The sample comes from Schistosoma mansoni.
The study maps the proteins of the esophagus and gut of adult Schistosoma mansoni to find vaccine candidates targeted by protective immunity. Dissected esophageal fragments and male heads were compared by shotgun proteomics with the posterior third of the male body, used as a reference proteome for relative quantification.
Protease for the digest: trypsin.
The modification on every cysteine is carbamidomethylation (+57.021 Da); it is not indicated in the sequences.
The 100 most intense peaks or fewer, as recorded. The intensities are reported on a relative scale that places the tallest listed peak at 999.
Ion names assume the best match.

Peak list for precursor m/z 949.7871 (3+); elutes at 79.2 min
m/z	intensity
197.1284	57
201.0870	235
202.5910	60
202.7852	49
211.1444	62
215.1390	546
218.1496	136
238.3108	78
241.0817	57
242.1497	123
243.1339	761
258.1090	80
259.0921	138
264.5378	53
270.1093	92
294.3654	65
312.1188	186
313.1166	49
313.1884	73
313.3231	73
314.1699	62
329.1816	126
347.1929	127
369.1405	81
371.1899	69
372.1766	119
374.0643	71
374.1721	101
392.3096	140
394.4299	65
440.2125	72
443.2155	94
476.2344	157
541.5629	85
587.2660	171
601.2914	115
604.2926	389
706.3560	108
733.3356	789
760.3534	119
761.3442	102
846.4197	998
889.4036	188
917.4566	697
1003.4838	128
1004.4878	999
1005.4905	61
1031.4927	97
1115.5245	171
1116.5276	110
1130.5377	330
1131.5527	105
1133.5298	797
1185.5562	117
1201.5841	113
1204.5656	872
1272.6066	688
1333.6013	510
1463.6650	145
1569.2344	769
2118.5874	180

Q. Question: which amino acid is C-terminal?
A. Lysine, i.e. K.

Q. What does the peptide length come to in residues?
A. Peptide length = 25 residues.

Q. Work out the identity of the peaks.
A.
- y2 +AK, 218.1496
- y3 +E, 347.1929
- y4 +E, 476.2344
- y5 +Q, 604.2926
- y6 +E, 733.3356
- y7 +L, 846.4197
- y8 +A, 917.4566
- y9 +S, 1004.4878
- y10 +E, 1133.5298
- y11 +A, 1204.5656
- y12 +E, 1333.6013
- b2 +LE, 243.1339
- b3 +M, 374.1721
- b6 +EKE, 760.3534
- b7 +E, 889.4036
- b9 +LQ, 1130.5377
- b10 +A, 1201.5841
- b10^2+, 601.2914
- b11 +A, 1272.6066
- y3-H2O, 329.1816
- y5-NH3, 587.2660
- y10-H2O, 1115.5245
- a2, 215.1390
- EA internal, 201.0870
- EE-H2O internal, 241.0817
- LQ internal, 242.1497
- EQ internal, 258.1090
- EE internal, 259.0921
- LQA internal, 313.1884
- ALE internal, 314.1699
- ELQ internal, 371.1899
- EEL internal, 372.1766
- ALEE internal, 443.2155
- y9 M+1, 1005.4905
- y10-H2O M+1, 1116.5276

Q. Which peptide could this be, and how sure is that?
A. LEMEKEELQAALEEAESALEQEEAK
Match confidence: 0.99

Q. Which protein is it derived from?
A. Paramyosin (A0A3Q0KIP4), residues 1519 to 1543; the same sequence is also encoded elsewhere (other genes: 4).

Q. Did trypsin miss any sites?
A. The missed-cleavage count is 1, with no cut after K5.

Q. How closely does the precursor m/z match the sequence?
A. A theoretical m/z of 949.7866 puts the error at +0.5 ppm.